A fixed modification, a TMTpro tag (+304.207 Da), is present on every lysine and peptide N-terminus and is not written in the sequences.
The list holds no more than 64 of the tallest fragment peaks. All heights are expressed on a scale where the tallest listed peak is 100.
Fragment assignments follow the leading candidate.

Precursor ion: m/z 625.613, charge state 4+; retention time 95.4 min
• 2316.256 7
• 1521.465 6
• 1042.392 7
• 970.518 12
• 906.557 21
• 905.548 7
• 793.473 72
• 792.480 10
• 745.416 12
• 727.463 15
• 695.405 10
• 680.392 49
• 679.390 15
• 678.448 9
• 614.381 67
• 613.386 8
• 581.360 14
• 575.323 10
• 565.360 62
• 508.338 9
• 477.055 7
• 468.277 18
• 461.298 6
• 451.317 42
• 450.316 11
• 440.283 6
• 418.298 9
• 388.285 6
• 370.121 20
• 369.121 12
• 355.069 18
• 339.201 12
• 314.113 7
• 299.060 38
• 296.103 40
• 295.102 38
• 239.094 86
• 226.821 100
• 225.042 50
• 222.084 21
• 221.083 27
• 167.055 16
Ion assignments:
451.317: y(1) +K
508.338: y(2) +G
565.360: y(3) +G
678.448: y(4) +L
906.557: y(6) +DL
468.277: b(1) +Y
581.360: b(2) +I
695.405: b(3) +N
970.518: b(6) +TSS
440.283: a(1)
339.201: int PLQ
Possible identities:
1. YINTSSPLQSVVDLLGGK: 98%
Matched intensity: 21%; Backbone bonds with an ion: 9 of 17; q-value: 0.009; Species: Bdellovibrio bacteriovorus; Neutral mass: 2498.423 Da

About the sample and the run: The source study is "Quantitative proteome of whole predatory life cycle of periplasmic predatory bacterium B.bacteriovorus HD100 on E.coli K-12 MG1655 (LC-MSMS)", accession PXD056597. Organism of origin: Bdellovibrio bacteriovorus HD100. Sample conditions: strain: HD100 and K-12 MG1655; material: cell pellet; genotype: wild type; medium: Ca/HEPES buffer. Digestion of the proteins employed trypsin. Recorded on Orbitrap Fusion Lumos.